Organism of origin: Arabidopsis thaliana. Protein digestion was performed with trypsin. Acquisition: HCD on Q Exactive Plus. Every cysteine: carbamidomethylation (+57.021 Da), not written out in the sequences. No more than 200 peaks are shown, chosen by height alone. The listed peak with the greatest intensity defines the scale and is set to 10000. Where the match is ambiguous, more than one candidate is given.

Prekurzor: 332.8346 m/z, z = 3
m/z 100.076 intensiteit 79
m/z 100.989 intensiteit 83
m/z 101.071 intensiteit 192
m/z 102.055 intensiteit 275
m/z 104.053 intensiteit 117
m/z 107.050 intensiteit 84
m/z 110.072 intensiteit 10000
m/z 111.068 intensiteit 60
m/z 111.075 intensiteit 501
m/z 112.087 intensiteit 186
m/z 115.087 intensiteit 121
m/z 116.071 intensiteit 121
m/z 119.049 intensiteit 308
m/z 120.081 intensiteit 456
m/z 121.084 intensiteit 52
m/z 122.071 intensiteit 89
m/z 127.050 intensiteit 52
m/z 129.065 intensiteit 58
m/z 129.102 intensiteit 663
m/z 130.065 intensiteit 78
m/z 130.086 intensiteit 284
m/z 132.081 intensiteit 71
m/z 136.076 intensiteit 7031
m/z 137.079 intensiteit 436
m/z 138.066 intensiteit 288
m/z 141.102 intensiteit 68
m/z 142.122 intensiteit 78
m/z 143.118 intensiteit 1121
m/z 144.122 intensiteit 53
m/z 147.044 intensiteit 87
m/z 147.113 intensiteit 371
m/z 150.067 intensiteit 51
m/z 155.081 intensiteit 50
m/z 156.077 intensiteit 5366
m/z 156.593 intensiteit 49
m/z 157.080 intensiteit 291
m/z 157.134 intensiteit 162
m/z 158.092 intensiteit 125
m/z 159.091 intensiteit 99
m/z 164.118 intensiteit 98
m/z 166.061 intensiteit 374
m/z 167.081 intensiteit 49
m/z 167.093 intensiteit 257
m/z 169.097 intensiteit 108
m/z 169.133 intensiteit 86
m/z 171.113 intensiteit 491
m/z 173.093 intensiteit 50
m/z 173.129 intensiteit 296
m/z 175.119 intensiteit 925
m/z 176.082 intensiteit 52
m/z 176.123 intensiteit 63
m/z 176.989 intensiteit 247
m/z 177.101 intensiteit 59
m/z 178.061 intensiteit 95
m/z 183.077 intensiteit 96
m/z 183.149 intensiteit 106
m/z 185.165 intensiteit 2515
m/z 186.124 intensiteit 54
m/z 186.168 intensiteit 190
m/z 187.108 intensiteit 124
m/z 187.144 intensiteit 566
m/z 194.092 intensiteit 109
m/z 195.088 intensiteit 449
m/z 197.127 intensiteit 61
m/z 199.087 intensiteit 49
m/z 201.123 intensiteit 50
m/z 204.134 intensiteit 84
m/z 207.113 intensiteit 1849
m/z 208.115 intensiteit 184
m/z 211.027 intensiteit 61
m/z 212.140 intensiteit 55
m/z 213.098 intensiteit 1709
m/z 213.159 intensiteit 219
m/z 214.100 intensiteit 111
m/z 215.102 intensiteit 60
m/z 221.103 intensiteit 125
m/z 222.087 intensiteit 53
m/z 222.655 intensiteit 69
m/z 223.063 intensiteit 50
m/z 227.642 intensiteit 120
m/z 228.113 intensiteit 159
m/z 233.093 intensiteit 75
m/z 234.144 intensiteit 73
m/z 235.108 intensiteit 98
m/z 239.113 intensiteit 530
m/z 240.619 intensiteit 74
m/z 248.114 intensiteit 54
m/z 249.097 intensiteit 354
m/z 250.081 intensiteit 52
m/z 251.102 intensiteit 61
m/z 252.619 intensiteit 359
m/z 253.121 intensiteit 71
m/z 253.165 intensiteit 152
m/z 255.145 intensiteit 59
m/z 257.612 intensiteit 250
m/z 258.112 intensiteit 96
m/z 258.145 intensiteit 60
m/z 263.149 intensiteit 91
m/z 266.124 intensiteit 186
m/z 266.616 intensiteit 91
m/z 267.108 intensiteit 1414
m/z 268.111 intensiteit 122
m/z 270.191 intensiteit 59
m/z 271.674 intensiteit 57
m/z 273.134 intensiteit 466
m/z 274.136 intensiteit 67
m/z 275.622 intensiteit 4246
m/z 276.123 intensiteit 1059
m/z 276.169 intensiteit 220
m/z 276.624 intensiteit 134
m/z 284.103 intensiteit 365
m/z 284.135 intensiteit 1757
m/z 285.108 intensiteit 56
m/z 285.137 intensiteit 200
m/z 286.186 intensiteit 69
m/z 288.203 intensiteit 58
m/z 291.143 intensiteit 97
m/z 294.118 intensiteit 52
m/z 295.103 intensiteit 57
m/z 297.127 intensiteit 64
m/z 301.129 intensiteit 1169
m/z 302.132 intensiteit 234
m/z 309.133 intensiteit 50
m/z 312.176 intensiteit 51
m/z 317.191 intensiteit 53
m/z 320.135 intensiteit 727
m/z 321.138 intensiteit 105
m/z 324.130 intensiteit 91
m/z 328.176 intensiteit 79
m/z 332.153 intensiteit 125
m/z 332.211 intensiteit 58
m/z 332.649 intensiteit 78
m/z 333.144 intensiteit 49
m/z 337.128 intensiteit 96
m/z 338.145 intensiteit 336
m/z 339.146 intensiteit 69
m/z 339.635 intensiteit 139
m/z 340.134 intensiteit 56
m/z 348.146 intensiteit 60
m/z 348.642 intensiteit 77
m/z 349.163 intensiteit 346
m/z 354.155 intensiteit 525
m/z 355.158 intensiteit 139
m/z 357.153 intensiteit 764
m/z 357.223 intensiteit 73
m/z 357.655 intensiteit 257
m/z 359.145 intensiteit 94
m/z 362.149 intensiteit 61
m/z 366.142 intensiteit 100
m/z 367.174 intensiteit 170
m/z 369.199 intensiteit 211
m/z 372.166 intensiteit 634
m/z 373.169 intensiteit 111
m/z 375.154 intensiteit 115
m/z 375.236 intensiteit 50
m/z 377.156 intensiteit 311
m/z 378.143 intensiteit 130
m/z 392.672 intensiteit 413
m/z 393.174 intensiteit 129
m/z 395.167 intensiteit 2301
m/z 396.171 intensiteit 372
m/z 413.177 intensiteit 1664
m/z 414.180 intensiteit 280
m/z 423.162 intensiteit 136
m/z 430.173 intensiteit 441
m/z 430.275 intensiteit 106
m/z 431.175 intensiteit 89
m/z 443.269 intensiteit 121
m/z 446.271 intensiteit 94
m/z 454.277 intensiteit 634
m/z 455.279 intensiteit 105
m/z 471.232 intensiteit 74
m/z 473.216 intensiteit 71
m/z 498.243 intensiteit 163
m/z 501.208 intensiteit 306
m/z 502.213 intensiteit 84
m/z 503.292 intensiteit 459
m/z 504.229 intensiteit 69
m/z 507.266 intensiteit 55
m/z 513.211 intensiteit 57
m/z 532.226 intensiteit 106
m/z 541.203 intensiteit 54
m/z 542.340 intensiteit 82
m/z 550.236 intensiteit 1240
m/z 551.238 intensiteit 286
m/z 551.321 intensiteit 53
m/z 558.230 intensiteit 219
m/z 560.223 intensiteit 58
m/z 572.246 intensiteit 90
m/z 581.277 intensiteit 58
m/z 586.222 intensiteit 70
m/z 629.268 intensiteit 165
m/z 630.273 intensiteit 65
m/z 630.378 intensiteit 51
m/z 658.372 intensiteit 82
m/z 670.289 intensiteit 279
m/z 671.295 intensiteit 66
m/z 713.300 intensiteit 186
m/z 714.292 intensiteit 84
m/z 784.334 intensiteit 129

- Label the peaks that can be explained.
  y1 156.077
y2 213.098
y3 284.135
y4 413.177
y5 550.236
y5^2 275.622
y6 713.300
y6^2 357.153
y7 784.334
y7^2 392.672
b2 213.159
y1-H2O 138.066
y2-H2O 195.088
y3-H2O 266.124
y4-H2O 395.167
y5-H2O 532.226
y5-H2O^2 266.616
y6-H2O^2 348.146
a2 185.165
AG-CO internal 101.071
AG internal 129.065
VA-CO internal 143.118
VA internal 171.113
AY-CO internal 207.113
AY internal 235.108
HE-CO internal 239.113
HE-H2O internal 249.097
HE internal 267.108
YH-CO internal 273.134
YH internal 301.129
HEA-H2O internal 320.135
HEA internal 338.145
AYH internal 372.166
YHE internal 430.173
VAYH internal 471.232
AYHE internal 501.208
Imm-E 102.055
Imm-H 110.072
Imm-Y 136.076
Imm-H 13C 111.075
Imm-Y 13C 137.079
VA-CO internal 13C 144.122
y1 13C 157.080
a2 13C 186.168
AY-CO internal 13C 208.115
y2 13C 214.100
HE internal 13C 268.111
YH-CO internal 13C 274.136
y5^2 13C 276.123
y5^2 13C2 276.624
y3 13C 285.137
YH internal 13C 302.132
HEA-H2O internal 13C 321.138
HEA internal 13C 339.146
y6^2 13C 357.655
AYH internal 13C 373.169
y7^2 13C 393.174
y4-H2O 13C 396.171
y4 13C 414.180
YHE internal 13C 431.175
AYHE internal 13C 502.213
y5 13C 551.238

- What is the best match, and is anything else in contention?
  LVAYHEAGH - very strong

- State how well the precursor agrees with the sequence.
  We calculate m/z 332.8348, so the error is -0.5 ppm.

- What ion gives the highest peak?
  The ion Imm-H gives the peak at m/z 110.072; it corresponds to the immonium ion of histidine.

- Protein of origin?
  ATP-dependent zinc metalloprotease FTSH 5, chloroplastic (FTSH5, Q9FH02), residues 508 to 516 (other genes whose proteins hold it: 5).

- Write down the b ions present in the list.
  b2.